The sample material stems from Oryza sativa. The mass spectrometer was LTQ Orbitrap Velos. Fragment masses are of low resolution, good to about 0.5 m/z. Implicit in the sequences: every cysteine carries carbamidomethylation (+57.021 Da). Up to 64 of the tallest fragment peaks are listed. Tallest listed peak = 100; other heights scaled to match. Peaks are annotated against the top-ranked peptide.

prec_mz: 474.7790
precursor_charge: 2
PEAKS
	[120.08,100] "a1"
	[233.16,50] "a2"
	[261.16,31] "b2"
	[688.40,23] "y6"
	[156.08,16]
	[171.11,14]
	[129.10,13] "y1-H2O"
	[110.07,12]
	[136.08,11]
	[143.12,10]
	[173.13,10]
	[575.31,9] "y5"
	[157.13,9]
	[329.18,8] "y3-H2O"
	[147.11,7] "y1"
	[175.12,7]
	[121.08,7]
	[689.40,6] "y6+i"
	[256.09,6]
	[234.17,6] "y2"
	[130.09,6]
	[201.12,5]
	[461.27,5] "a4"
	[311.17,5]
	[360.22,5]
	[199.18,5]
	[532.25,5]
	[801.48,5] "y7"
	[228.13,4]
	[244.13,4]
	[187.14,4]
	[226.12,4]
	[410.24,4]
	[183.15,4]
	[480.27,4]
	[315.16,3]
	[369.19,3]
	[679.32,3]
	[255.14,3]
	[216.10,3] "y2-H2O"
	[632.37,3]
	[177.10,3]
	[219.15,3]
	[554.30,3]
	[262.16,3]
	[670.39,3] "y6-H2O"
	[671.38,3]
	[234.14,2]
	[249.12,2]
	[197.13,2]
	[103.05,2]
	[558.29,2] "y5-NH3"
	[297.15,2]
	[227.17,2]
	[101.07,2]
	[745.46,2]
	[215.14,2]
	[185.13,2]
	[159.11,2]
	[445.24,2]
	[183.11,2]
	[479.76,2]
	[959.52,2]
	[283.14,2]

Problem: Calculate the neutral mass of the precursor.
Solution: That works out to 947.543 Da: (m/z − 1.00728) × 2.

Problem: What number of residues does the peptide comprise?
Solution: Its length is 8 residues.

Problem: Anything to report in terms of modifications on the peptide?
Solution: Yes. Present: oxidation on M1.

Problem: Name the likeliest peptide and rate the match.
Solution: M[Oxidation]ILDLISK - 99%

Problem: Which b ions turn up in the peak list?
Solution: b2.

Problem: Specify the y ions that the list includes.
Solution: y1, y2, y5, y6 and y7.

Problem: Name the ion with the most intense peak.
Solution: You are looking at a1 at m/z 120.08, which corresponds to the first residue (M), charge 1+, minus CO.